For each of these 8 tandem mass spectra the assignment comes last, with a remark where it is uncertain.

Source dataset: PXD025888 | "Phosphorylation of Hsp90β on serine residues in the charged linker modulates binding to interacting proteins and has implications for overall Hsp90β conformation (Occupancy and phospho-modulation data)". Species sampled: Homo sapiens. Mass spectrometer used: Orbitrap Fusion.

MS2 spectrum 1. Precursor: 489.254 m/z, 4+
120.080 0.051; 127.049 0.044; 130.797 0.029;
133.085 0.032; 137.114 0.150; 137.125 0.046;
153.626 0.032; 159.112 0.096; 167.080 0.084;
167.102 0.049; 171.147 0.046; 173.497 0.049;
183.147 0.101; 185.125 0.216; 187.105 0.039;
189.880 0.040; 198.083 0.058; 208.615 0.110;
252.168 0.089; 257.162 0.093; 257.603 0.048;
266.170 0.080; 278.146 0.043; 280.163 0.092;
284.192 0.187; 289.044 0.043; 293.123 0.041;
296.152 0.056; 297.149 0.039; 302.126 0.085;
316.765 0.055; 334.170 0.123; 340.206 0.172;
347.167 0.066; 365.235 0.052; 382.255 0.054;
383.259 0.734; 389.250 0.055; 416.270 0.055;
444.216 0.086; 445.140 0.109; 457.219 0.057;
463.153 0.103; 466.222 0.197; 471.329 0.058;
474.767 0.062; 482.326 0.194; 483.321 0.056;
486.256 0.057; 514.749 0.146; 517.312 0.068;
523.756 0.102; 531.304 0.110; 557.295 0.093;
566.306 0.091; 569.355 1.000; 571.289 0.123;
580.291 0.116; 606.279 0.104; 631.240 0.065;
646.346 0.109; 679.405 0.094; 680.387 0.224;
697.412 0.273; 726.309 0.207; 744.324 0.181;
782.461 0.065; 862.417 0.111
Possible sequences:
1. ER(+10)S(ph)PALK(+8)S(ph)PLQSVVVR(+10): 99%
PTMs: a heavy SILAC label on R2, phosphorylation on S3, a heavy SILAC label on K7, phosphorylation on S8 and a heavy SILAC label on R16
Cleavages seen: 10 of 15
Source protein: Thyroid hormone receptor-associated protein 3 (THRAP3, Q9Y2W1)
Position in protein: 246-261
Observed mass: 1952.987 Da
Order taken from the database: E1-R2, P4-A5, K7-L10
Labelled peaks: y1 +R(+10) 185.125; y2 +V 284.192; y3 +V 383.259; y4 +V 482.326; y5 +S 569.355; y6 +Q 697.412; b2 +ER(+10) 296.152; b3 +S(ph) 463.153; b5 +PA 631.240; b6 +L 744.324; y6-H2O 679.405; y6-NH3 680.387; y6-H2O 2+ 340.206; b2-H2O 278.146; b3-H2O 445.140; b6-H3PO4 646.346; b6-H2O 726.309; b7-H3PO4 782.461; b7-H2O 862.417; b9-H3PO4 2+ 523.756; b10-H3PO4 2+ 580.291; int. SV-CO 159.112; int. SV 187.105; y4 iso1 483.321

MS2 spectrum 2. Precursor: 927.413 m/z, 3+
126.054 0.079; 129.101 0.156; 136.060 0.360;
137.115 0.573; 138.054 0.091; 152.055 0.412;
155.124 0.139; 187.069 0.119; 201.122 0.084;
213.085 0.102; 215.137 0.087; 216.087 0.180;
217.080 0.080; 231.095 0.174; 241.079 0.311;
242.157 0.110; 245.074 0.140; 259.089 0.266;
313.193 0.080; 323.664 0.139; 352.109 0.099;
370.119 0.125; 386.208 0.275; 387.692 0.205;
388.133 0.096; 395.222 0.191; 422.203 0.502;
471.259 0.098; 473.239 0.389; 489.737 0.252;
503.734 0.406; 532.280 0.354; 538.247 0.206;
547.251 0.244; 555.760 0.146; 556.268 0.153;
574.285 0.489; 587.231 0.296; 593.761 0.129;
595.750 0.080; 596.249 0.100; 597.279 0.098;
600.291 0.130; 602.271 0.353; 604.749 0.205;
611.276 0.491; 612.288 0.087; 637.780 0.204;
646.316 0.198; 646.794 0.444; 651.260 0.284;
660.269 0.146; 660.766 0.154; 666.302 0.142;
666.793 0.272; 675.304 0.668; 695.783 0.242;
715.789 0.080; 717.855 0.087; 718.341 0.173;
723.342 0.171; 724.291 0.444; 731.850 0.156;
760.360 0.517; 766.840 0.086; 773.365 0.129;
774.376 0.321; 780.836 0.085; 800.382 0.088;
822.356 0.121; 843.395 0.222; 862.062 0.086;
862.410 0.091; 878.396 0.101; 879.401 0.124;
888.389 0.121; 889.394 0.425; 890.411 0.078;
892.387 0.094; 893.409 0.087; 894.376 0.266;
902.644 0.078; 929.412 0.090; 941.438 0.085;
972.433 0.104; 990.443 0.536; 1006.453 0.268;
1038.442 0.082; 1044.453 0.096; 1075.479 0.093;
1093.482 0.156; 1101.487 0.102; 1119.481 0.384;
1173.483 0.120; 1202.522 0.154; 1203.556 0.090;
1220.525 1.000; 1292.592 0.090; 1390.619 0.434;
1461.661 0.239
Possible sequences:
1. R(+10)VEHNQS(ph)YSQAGITETEWTSGSSK(+8): 98%
PTMs: a heavy SILAC label on R1, phosphorylation on S7 and a heavy SILAC label on K24
Cleavages seen: 17 of 23
Source protein: Lamina-associated polypeptide 2, isoforms beta/gamma (TMPO, P42167)
Position in protein: 216-239
Observed mass: 2779.217 Da
Order taken from the database: R1-E3, S7-Q10, G21-S22
Labelled peaks: y1 +K(+8) 155.124; y2 +S 242.157; y4 +GS 386.208; y5 +S 473.239; y6 +T 574.285; y7 +W 760.360; y8 +E 889.394; y9 +T 990.443; y10 +E 1119.481; y11 +T 1220.525; y13 +GI 1390.619; y14 +A 1461.661; b3 +R(+10)VE 395.222; b4 +H 532.280; b5 +N 646.316; b5 2+ 323.664; b6 +Q 774.376; b6 2+ 387.692; b10 2+ 660.269; b11 2+ +A 695.783; b12 2+ +G 724.291; b13 2+ +I 780.836; y1-H2O 137.115; y6-H2O 556.268; y9-H2O 972.433; y10-H2O 1101.487; y11-H2O 1202.522; b7-H3PO4 843.395; b7-H3PO4 2+ 422.203; b8-H3PO4 1006.453; b8-H3PO4 2+ 503.734; b9-H3PO4 1093.482; b9-H3PO4 2+ 547.251; b9-H2O 2+ 587.231; b10-H3PO4 2+ 611.276; b10-H2O 2+ 651.260; b11-H3PO4 1292.592; b11-H3PO4 2+ 646.794; b12-H3PO4 2+ 675.304; b12-NH3 2+ 715.789; b13-H3PO4 2+ 731.850; b14-H2O 2+ 822.356; int. TE-H2O 213.085; int. IT 215.137; int. TE 231.095; b10 2+ iso1 660.766; y8 iso1 890.411

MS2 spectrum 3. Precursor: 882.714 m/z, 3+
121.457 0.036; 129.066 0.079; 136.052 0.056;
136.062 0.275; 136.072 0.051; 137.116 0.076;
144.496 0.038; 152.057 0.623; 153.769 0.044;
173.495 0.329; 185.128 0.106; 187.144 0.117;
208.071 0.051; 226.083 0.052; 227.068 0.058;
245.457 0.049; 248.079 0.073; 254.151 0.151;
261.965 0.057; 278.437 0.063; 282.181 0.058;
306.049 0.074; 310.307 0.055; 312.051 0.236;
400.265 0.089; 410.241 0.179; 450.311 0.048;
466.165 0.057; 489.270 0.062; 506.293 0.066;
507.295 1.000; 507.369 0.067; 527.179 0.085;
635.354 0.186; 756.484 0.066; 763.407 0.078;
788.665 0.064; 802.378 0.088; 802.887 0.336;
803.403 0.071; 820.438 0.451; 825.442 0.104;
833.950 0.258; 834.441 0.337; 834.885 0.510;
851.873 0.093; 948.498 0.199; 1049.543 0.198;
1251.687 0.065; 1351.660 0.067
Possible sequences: no peptide assigned
Observed mass: 2645.120 Da

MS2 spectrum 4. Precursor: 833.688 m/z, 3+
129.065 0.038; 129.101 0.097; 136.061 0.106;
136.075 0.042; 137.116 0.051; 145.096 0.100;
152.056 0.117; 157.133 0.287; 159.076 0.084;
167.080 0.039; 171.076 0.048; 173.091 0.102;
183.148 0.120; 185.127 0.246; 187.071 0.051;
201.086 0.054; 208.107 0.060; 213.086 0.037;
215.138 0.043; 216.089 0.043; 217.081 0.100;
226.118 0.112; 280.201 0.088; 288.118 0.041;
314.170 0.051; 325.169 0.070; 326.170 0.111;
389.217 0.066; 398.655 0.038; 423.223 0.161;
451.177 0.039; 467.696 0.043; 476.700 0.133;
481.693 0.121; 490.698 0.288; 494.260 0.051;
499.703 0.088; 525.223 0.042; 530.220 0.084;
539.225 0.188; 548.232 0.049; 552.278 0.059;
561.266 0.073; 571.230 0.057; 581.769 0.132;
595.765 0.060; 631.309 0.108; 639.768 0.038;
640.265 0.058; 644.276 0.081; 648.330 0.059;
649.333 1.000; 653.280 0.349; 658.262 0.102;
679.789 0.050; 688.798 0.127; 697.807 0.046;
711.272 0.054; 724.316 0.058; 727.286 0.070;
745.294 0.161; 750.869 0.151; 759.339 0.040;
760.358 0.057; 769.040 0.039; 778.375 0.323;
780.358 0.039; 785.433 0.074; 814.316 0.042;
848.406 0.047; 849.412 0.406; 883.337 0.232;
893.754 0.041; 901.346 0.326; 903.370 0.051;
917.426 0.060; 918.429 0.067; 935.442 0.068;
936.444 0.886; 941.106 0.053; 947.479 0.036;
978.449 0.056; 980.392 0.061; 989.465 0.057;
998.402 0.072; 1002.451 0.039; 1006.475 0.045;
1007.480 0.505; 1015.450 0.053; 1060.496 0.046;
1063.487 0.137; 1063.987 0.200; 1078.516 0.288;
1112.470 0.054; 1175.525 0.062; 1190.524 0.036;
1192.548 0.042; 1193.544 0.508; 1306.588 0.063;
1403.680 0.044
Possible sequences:
1. TATC(cam)HSSSS(ph)PPIDAASAEPYGFR(+10): 70%
2. TATC(cam)HSSS(ph)SPPIDAASAEPYGFR(+10): 25%
Source protein: Microtubule-associated protein 1B (MAP1B, P46821)
Position in protein: 1811-1833
Observed mass: 2498.042 Da
Labelled peaks for the leading candidate: y1 +R(+10) 185.127; y3 +GF 389.217; y4 +Y 552.278; y5 +P 649.333; y5 2+ 325.169; y6 +E 778.375; y7 +A 849.412; y8 +S 936.444; y9 +A 1007.480; y10 +A 1078.516; y11 +D 1193.544; y13 +PI 1403.680; y14 2+ +P 750.869; b2 +TA 173.091; b5 +TC(cam)H 571.230; b6 +S 658.262; b7 +S 745.294; b13 2+ 711.272; y6-H2O 760.358; y8-H2O 918.429; y9-H2O 989.465; y11-H2O 1175.525; b7-H2O 727.286; b8-H2O 814.316; b9-H3PO4 901.346; b9-H3PO4 2+ 451.177; b10-H3PO4 998.402; b10-H3PO4 2+ 499.703; b11-H3PO4 2+ 548.232; b14-H3PO4 2+ 697.807; a2 145.096; int. AS 159.076; int. DA 187.071; int. AE 201.086; int. SAE 288.118; int. PID 326.170; int. PPID 423.223; int. PPIDA 494.260; imm. Y 136.075

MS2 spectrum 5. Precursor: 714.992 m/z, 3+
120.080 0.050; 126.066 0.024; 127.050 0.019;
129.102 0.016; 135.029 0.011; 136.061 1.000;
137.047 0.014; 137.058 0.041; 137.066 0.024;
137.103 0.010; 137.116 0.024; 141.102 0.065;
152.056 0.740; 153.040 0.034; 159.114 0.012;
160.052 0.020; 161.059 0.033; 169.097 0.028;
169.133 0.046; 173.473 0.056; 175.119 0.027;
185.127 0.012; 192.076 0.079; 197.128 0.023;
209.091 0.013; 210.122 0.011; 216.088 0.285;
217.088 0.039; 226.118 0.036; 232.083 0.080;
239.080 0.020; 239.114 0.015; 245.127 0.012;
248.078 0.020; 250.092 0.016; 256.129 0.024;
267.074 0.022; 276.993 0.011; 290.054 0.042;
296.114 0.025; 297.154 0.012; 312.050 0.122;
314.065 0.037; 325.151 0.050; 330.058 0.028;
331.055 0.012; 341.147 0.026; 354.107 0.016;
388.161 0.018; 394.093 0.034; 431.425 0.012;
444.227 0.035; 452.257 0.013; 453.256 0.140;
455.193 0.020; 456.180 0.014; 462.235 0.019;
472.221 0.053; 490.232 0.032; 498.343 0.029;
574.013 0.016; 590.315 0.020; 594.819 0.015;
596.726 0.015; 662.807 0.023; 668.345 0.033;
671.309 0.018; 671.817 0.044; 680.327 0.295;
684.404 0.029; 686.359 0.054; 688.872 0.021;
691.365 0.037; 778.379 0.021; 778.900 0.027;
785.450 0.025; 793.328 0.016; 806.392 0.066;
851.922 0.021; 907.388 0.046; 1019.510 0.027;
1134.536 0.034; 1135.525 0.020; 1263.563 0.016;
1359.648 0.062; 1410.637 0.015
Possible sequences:
1. S(ph)VSSFPVPQDNVDTHPGSGK(+8): 95%
PTMs: phosphorylation on S1 and a heavy SILAC label on K20
Cleavages seen: 11 of 19
Source protein: Autophagy-related protein 16-1 (ATG16L1, Q676U5)
Position in protein: 287-306
Observed mass: 2141.954 Da
Order taken from the database: S1-V2, P6-V7, P8-Q9, N11-V12, P16-K20
Labelled peaks: y5 453.256; y6 +H 590.315; y7 +T 691.365; y8 +D 806.392; y10 +NV 1019.510; y11 +D 1134.536; y13 +PQ 1359.648; y13 2+ 680.327; y15 2+ +PV 778.379; y16 2+ +F 851.922; b2 +S(ph)V 267.074; b3 +S 354.107; y1-H2O 137.116; y9-H2O 2+ 444.227; y13-H2O 2+ 671.309; y13-NH3 2+ 671.817; b2-H3PO4 169.097; b3-H3PO4 256.129; b5-H3PO4 490.232; b7-H3PO4 686.359; a2 239.080; int. PQD 341.147; int. PQDN 455.193; imm. F 120.080; y11 iso1 1135.525

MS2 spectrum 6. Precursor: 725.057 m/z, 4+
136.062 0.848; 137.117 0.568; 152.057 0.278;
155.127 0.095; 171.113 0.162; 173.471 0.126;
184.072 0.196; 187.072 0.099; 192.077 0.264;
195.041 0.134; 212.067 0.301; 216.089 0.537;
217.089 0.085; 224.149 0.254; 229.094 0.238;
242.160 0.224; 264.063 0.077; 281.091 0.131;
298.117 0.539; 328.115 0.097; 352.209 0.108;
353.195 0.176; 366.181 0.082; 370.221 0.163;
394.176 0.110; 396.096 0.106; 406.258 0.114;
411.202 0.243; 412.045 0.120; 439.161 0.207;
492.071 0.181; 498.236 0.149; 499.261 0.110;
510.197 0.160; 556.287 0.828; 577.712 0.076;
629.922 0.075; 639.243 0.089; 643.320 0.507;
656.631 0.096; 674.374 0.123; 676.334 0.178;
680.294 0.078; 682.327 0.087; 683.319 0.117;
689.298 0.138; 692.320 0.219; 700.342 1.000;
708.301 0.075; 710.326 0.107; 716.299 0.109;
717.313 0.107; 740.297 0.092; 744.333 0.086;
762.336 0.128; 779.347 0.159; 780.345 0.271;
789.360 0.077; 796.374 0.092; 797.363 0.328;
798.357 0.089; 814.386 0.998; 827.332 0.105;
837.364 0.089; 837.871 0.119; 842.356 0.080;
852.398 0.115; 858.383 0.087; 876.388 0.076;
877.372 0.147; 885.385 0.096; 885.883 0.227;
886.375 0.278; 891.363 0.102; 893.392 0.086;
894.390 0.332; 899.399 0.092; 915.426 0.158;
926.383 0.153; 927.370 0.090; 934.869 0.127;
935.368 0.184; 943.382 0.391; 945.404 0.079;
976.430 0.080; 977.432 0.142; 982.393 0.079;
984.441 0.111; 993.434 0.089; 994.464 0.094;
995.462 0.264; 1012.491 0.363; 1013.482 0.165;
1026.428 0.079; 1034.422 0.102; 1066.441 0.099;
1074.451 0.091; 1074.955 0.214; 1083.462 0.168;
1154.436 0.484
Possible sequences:
1. NNS(ph)LSK(+8)PDDSTEAHEGDPTNGSGEQSK(+8): 95%
PTMs: phosphorylation on S3, a heavy SILAC label on K6 and a heavy SILAC label on K27
Cleavages seen: 15 of 26
Source protein: SAM domain-containing protein SAMSN-1 (SAMSN1, Q9NSI8)
Position in protein: 32-58
Observed mass: 2896.199 Da
Order taken from the database: L4-K6, P7-D8, D9-S10, T11-D17
Labelled peaks: y1 +K(+8) 155.127; y2 +S 242.160; y3 +Q 370.221; y4 +E 499.261; y5 +G 556.287; y6 +S 643.320; y7 +G 700.342; y8 +N 814.386; y9 +T 915.426; y10 +P 1012.491; y17 2+ 876.388; y19 2+ +DS 977.432; y21 2+ +PD 1083.462; b2 +NN 229.094; b3 +S(ph) 396.096; b17 2+ 943.382; y1-H2O 137.117; y2-H2O 224.149; y3-H2O 352.209; y3-NH3 353.195; y7-H2O 682.327; y7-NH3 683.319; y8-H2O 796.374; y8-NH3 797.363; y10-H2O 994.464; y10-NH3 995.462; y14-NH3 2+ 717.313; y20-NH3 2+ 1026.428; y21-H2O 2+ 1074.451; y21-NH3 2+ 1074.955; b2-NH3 212.067; b3-H3PO4 298.117; b4-H3PO4 411.202; b5-H3PO4 498.236; b8-H2O 926.383; b8-NH3 927.370; b17-H3PO4 2+ 894.390; b17-NH3 2+ 934.869; b19-H3PO4 2+ 993.434; int. EG 187.072; int. S(ph)L 281.091; int. PDD 328.115; int. HEGD 439.161; y8-NH3 iso1 798.357; b17-NH3 2+ iso1 935.368; y10 iso1 1013.482

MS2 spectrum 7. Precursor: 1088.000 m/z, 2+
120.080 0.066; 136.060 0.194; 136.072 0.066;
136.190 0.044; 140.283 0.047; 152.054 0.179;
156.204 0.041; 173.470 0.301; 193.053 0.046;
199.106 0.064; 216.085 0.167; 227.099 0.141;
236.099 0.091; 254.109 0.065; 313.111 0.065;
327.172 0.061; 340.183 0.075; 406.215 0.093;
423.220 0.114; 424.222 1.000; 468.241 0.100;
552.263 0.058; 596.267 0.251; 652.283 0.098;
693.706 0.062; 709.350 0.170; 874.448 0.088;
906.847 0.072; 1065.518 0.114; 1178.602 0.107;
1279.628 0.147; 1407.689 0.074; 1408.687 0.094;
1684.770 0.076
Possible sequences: no reliable match
Observed mass: 2173.985 Da

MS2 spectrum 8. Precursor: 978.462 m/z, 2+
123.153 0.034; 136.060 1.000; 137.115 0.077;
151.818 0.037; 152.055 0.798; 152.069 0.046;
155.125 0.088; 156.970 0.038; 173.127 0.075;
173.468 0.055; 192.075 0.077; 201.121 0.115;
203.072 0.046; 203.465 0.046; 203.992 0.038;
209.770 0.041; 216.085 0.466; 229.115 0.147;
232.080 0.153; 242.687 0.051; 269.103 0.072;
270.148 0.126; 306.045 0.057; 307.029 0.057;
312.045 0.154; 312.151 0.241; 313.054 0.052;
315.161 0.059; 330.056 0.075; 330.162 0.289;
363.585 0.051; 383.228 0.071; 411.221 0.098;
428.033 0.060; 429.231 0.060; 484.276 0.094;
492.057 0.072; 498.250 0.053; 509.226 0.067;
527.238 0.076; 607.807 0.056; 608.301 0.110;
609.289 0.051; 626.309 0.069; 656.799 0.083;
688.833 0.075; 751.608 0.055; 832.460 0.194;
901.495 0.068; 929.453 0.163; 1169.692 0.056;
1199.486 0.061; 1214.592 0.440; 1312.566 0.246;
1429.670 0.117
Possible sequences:
1. VETVSQPSES(ph)PK(+8)DTIDK(+8): 90%
2. VETVSQPS(ph)ESPK(+8)DTIDK(+8): 5%
PTMs: phosphorylation on S10, a heavy SILAC label on K12 and a heavy SILAC label on K17
Cleavages seen: 9 of 16
Source protein: Protein SCAF11 (SCAF11, Q99590)
Position in protein: 767-783
Observed mass: 1954.909 Da
Order taken from the database: V1-E2, S5-Q6, P7-S10, P11-D13
Labelled peaks for the leading candidate: y1 +K(+8) 155.125; y2 +D 270.148; y3 +I 383.228; y4 +T 484.276; y7 +PK(+8)D 832.460; y11 1312.566; y11 2+ 656.799; b2 +VE 229.115; b3 +T 330.162; b4 +V 429.231; y1-H2O 137.115; y8-H3PO4 901.495; y11-H3PO4 1214.592; y11-H3PO4 2+ 607.807; y13-H3PO4 1429.670; b3-H2O 312.151; b4-H2O 411.221; b5-H2O 498.250; b6-H2O 626.309; a2 201.121; p-H3PO4 2+ 929.453; int. VSQ 315.161